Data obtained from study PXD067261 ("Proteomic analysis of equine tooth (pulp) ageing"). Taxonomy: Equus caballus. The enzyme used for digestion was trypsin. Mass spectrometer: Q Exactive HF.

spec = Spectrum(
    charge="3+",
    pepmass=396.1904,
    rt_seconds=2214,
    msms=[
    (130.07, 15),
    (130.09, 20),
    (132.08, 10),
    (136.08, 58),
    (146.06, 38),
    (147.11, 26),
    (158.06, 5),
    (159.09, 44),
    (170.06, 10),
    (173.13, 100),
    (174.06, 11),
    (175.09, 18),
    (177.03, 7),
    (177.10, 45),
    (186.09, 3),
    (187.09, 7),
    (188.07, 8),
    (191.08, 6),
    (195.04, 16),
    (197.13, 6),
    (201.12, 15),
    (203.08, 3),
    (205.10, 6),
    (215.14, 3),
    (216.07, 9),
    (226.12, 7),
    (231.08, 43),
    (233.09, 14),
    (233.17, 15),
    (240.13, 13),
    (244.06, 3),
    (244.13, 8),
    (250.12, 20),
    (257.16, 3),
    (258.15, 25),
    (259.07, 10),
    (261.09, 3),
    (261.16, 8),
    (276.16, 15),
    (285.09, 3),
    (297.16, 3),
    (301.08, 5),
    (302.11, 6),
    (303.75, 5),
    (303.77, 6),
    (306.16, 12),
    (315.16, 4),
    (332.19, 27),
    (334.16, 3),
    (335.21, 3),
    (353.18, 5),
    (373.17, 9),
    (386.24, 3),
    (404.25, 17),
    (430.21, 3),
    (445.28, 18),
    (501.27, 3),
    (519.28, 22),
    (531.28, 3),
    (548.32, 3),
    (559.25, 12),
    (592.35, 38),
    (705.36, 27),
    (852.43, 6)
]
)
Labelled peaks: immonium Y = 136.08, immonium W = 159.09, y5 = 705.36, y1 = 147.11, y2-H2O = 258.15, y4 = 519.28, y1-NH3 = 130.09, a2 = 250.12, y3 = 404.25, y2 = 276.16, int. WDKE = 559.25, int. DKE = 373.17, y6 = 852.43, y5^2+ = 353.18, y4-H2O = 501.27, int. WDK = 430.21, b2-NH3 = 261.09, y3-H2O = 386.24
Putative peptide: NYGFWDKEK, probability 0.99
PTMs: none
Theoretical neutral mass: 1185.5455 Da
Mass error: +3.3 ppm
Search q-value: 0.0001
Organism: Equus caballus
Neutral mass: 1185.549 Da
Order not fixed by the main ion series: N1-G3